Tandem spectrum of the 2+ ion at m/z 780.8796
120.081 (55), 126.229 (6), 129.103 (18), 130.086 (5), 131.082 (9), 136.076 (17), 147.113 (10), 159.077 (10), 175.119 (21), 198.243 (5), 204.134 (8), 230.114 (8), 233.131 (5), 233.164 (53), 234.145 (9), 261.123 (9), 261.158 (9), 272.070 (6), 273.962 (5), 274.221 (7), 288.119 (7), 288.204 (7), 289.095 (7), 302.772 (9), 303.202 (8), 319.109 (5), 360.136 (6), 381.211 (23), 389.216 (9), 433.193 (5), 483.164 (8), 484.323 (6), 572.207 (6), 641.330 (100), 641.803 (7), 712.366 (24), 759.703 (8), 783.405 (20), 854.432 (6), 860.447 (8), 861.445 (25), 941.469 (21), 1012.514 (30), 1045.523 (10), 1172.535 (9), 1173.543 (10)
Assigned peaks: 147.113 is y1; 234.145 is y2; 381.211 is y3; 641.330 is y5; 712.366 is y6; 783.405 is y7; 854.432 is y8; 941.469 is y9; 1012.514 is y10; 1172.535 is y11; 261.158 is b2; 389.216 is b3; 129.103 is y1-H2O; 130.086 is y1-NH3; 641.803 is y12-H2O^2+; 233.164 is a2; 131.082 is AS-CO internal; 159.077 is AS internal; 230.114 is ASA internal; 261.123 is PY internal; 289.095 is QC[Carbamidomethyl] internal; 120.081 is immonium F; 136.076 is immonium Y; 1173.543 is y11 isotope
Top hit: FIQC[Carbamidomethyl]ASAAAPYFSK (prob. 99%)
Molecular formula: C72H105N17O20S
Precursor error: +0.3 ppm
Cleavages seen: 11 of 13
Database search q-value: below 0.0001
Protein: Apoptosis inhibitor 5 homolog (cass, Q9V431)
Location: 243-256
Organism: Drosophila melanogaster
Precursor neutral mass: 1559.745 Da

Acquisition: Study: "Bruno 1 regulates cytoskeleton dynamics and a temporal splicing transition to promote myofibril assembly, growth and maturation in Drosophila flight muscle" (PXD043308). In terms of species, the sample is from Drosophila melanogaster. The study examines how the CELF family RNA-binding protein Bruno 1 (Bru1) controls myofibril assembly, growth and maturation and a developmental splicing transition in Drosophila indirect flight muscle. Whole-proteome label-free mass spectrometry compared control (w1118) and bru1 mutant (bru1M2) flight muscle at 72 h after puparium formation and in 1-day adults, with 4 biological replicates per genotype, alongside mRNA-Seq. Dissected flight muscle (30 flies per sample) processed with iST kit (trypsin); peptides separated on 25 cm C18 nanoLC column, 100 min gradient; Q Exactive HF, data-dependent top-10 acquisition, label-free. Conditions of this sample: material: flight muscle. Digestion enzyme: trypsin. Measured on Q Exactive HF (HCD).